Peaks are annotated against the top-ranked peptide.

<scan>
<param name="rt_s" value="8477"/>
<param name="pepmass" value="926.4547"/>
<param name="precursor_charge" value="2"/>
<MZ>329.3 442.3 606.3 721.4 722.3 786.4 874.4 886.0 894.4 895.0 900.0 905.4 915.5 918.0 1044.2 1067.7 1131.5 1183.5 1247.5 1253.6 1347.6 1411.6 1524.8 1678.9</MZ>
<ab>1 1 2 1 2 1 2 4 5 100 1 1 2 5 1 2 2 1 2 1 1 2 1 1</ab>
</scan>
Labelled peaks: y3 +TEK(tmt) (606.3); y4 +D (721.4); b4 (722.3); b7 +FM(ox)D (1131.5); b9 +DT (1347.6)
Assignment: (tmt)-DTLYFM(ox)DDTEK(tmt)
Match probability: 0.90
Molecular formula: C76[13C]8H128N14[15N]2O28S | Theoretical neutral mass: 1850.9014 Da | Source protein: Long-chain fatty acid transport protein 2 (Slc27a2, P97524) | Location: 590-600

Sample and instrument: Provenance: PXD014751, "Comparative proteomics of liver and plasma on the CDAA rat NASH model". The sample was prepared from Rattus norvegicus. Experimental condition: strain: Han Wistar (RjHan:WI); time: 12 weeks on diet; diet: CDAA and CSAA animals mixed in one TMT plex. Cleavage enzyme: trypsin. Precursors were fragmented using CID; instrument: Orbitrap Fusion Lumos. Expect fragment mass errors of up to 0.5 m/z.